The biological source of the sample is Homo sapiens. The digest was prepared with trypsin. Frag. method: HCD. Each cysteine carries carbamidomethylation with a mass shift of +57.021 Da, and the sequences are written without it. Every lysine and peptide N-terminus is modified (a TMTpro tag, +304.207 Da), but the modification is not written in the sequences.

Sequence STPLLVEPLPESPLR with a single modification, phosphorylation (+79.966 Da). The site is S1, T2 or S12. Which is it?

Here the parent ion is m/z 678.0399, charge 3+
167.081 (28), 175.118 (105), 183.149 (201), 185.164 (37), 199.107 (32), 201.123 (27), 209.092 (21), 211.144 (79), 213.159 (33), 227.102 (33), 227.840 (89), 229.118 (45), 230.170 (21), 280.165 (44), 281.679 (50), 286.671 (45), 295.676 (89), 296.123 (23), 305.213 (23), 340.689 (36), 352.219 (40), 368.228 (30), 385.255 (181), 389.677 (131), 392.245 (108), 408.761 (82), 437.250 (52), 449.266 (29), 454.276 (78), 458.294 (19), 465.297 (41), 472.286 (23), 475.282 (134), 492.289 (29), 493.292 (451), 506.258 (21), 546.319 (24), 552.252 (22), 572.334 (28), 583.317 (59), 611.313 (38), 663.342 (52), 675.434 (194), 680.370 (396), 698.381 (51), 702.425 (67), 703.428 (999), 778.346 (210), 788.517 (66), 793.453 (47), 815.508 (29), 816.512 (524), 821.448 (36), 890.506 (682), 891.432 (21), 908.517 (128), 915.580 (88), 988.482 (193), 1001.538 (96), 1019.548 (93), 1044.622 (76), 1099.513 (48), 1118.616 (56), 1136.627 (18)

The position is S12, as in STPLLVEPLPES[Phospho]PLR. S12 fits b2+ at 493.292, b4+ at 703.428 and b5+ at 816.512; the alternative, T2, fails to. Compatible with b2+ at 493.292, b4+ at 703.428 and b5+ at 816.512: S12. Not compatible: S1.

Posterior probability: 0.99
Explained peaks: 175.118 y1+ | 183.149 int(PL-CO) | 185.164 int(LV-CO) | 199.107 int(TP) | 201.123 int(VE-CO) | 209.092 int(EP-H2O) | 211.144 int(PL) | 213.159 int(LV) | 227.102 int(EP) | 229.118 int(VE) | 305.213 intact tag | 340.689 y6-H3PO4++ | 368.228 y3-NH3+ | 385.255 y3+ | 389.677 y6++ | 392.245 b1+ | 454.276 y4-H3PO4+ | 465.297 a2+ | 475.282 b2-H2O+ | 493.292 b2+ | 552.252 y4+ | 572.334 b3-H2O+ | 583.317 y5-H3PO4+ | 675.434 a4+ | 680.370 y6-H3PO4+ | 703.428 b4+ | 778.346 y6+ | 788.517 a5+ | 793.453 y7-H3PO4+ | 816.512 b5+ | 890.506 y8-H3PO4+ | 891.432 y7+ | 915.580 b6+ | 988.482 y8+ | 1019.548 y9-H3PO4+ | 1044.622 b7+ | 1099.513 y9-H2O+ | 1118.616 y10-H3PO4+